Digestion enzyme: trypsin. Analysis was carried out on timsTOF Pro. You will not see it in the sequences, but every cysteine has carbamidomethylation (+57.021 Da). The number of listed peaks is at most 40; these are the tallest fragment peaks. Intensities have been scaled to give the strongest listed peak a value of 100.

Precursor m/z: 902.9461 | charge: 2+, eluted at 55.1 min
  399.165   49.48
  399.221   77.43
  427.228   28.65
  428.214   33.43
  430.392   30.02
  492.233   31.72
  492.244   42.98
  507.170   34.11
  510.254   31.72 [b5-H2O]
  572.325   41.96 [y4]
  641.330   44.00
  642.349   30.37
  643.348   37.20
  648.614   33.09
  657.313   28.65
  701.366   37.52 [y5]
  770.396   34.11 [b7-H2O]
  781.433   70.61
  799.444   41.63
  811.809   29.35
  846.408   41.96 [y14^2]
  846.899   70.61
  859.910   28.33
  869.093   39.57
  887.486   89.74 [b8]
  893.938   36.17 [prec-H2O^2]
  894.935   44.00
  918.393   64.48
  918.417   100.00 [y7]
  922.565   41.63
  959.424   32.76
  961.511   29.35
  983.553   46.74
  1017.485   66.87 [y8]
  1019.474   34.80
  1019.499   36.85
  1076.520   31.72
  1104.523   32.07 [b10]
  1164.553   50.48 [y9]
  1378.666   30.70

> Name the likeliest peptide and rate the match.
LPSETIFVGCEFLHR [99%]

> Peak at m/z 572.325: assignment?
Assignment for m/z 572.325: y4, i.e. the last 4 residues (FLHR), charge 1+.

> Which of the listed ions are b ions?
b8 and b10.